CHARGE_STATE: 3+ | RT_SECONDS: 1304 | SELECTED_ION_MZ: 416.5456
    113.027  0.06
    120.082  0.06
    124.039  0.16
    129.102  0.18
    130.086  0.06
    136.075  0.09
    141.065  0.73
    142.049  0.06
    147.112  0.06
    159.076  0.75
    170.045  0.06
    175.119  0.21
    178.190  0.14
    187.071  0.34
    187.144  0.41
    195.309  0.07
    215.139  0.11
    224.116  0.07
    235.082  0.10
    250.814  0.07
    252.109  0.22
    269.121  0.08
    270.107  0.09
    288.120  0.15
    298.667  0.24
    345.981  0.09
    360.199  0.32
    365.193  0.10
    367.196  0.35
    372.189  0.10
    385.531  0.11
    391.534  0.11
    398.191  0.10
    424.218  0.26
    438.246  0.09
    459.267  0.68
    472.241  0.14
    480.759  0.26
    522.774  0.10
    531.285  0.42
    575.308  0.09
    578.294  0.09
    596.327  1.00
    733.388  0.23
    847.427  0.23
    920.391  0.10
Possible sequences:
  GETLNHHVNAR (99%)
Modifications: none
Elemental formula: C51H82N20O17
Calculated mass: 1246.6167 Da
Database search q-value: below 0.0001
Source protein: Retinol dehydrogenase 13 (RDH13, Q8NBN7)
Protein positions: 84-94
Protein's organism: Homo sapiens
Measured neutral mass: 1246.615 Da
Stretches of unproven order: G1-E2, N9-A10
Labelled peaks:
y5: 596.327
a2: 159.076
y4: 459.267
y9(2+): 531.285
internal-TL-CO: 187.144
y6(2+): 367.196
b2: 187.071
y3: 360.199
y7(2+): 424.218
y8(2+): 480.759
y5(2+): 298.667
y7: 847.427
y6: 733.388
internal-NH: 252.109
y1: 175.119
b3: 288.120
y8-NH3(2+): 472.241
internal-TL: 215.139
internal-LNH: 365.193
y9-NH3(2+): 522.774
b3-H2O: 270.107
internal-NH-CO: 224.116

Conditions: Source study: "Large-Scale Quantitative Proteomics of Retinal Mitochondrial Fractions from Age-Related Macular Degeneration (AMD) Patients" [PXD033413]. The origin of the sample is Homo sapiens. The sample: material: retinal pigment epithelium, organelle-enriched fraction; clinical group: early AMD (Minnesota Grading System stage 2). Proteolytic enzyme: trypsin. The instrument used was Orbitrap Fusion Lumos.